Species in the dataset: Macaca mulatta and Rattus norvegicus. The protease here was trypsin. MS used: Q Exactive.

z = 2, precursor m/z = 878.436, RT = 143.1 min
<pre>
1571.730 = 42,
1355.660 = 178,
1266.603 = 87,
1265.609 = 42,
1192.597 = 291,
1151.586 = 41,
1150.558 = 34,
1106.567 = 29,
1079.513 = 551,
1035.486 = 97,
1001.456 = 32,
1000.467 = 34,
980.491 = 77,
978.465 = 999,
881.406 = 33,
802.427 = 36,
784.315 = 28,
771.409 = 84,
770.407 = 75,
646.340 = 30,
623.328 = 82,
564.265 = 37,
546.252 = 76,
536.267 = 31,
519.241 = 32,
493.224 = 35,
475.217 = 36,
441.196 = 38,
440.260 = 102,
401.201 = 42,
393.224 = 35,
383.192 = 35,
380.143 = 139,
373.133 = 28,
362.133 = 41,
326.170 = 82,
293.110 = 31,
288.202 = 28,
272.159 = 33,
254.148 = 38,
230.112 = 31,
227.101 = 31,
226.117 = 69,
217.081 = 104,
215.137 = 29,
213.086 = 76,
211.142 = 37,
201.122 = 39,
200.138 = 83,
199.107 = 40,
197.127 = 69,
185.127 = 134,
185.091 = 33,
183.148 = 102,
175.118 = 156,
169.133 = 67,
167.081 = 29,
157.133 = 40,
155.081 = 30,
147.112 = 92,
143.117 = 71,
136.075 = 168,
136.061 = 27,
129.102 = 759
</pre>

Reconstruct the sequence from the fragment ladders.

The 2+ precursor ion, m/z 878.436, has neutral mass 1754.857 Da.

From the C-terminus, the y series, with water plus one proton (19.018) as its origin:
y1 175.118: +156.100 = R
y3 393.224: +218.106 = a gap that fits A + F (order open)
y5 623.328: +230.104 = a gap that fits E + T, or M + V (order open)
y7 881.406: +258.078 = tentatively E + E
y8 978.465: +97.059 = P
y9 1079.513: +101.048 = T
y10 1192.597: +113.084 = L/I
y11 1355.660: +163.063 = Y
y13 1571.730: +216.070 = a gap that fits D + T, or E + S (order open)
Step from the final y ion to the whole peptide (MH+): 184.13 = a gap that fits A + L/I (order open)

The b series is read from the N-terminus and starts from a proton (1.007):
b2 185.127: +184.120 = a gap that fits A + L/I (order open)
b3 272.159: +87.032 = S
b4 401.201: +129.042 = E
b5 564.265: +163.064 = Y

So far the sequence reads <184.120>SEYLTP<258.078><230.104><218.106>R, with masses in place of the unread parts. L is written for L/I.

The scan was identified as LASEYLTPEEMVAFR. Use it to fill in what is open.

LA weighs 184.121, for the gap of 184.120.
EE weighs 258.085, for the gap of 258.078.
MV weighs 230.109, for the gap of 230.104.
AF weighs 218.106, for the gap of 218.106.
Calculated mass 1754.855 Da; observed 1754.857 Da.

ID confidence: very strong, 99%
Annotated peaks: y1 at 175.118 | y3 at 393.224 | y5 at 623.328 | y7 at 881.406 | y8 at 978.465 | y9 at 1079.513 | y10 at 1192.597 | y11 at 1355.660 | y13 at 1571.730 | b2 at 185.127 | b3 at 272.159 | b4 at 401.201 | b5 at 564.265 | b3-H2O at 254.148 | b4-H2O at 383.192 | b5-H2O at 546.252 | a2 at 157.133 | a5 at 536.267 | int. LT-H2O at 197.127 | int. TP at 199.107 | int. LT at 215.137 | int. SE at 217.081 | int. PE at 227.101 | int. EY at 293.110 | int. SEY-H2O at 362.133 | int. SEY at 380.143 | int. SEYL at 493.224 | immonium Y at 136.075